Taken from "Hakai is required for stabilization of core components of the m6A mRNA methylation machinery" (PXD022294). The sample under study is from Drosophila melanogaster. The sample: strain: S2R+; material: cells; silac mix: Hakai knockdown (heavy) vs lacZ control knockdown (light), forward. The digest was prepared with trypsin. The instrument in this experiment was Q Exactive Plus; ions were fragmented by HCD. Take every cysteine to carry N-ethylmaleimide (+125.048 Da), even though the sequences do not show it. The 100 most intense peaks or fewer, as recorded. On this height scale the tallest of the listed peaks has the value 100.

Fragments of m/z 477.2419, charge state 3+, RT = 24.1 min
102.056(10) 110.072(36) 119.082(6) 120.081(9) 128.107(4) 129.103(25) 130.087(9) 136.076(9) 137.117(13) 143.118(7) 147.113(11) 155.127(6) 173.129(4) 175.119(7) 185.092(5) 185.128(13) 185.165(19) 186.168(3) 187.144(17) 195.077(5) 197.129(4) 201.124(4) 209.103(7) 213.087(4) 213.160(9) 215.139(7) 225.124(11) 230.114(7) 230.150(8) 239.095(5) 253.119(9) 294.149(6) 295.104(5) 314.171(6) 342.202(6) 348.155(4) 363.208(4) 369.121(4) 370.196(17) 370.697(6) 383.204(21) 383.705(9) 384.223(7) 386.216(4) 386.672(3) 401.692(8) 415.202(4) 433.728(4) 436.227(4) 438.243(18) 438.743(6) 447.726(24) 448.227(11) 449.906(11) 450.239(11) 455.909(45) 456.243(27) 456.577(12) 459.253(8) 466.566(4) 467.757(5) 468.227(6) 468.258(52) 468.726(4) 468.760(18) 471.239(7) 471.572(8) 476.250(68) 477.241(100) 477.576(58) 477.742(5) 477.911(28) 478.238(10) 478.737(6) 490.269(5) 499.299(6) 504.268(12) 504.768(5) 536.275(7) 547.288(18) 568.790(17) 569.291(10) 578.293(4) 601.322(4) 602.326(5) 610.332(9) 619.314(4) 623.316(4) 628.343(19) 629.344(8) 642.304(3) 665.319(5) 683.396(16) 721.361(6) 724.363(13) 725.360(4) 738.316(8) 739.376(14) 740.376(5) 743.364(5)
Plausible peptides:
1. RQTIEHEIEM[Oxidation]K 99%
Molecular formula: C59H100N18O21S; Calculated mass: 1428.7031 Da; Error: +0.5 ppm; Backbone bonds with an ion: 8 of 10; From protein: ATPase family AAA domain-containing protein 3A homolog (bor, Q9VEX6); Residues whose order the peaks leave open: R1-T3
Fragment annotation: 102.056 -> Imm-E; 110.072 -> Imm-H; 129.103 -> y1-H2O; 130.087 -> y1-NH3; 147.113 -> y1; 230.150 -> y2-CH4SO; 294.149 -> y2; 383.204 -> b6^2+; 383.705 -> b6^2+ M+1; 386.216 -> b3; 401.692 -> y6^2+; 447.726 -> b7^2+; 448.227 -> b7^2+ M+1; 455.909 -> precursor-CH4SO^3+; 456.243 -> precursor-CH4SO^3+ M+1; 456.577 -> precursor-CH4SO^3+ M+2; 471.239 -> precursor-H2O^3+; 471.572 -> precursor-NH3^3+; 477.241 -> precursor^3+; 477.576 -> precursor^3+ M+1; 477.911 -> precursor^3+ M+2; 499.299 -> b4; 504.268 -> b8^2+; 504.768 -> b8^2+ M+1; 536.275 -> y4; 568.790 -> b9^2+; 569.291 -> b9^2+ M+1; 601.322 -> y5-CH4SO; 610.332 -> b5-H2O; 628.343 -> b5; 629.344 -> b5 M+1; 642.304 -> b10^2+; 665.319 -> y5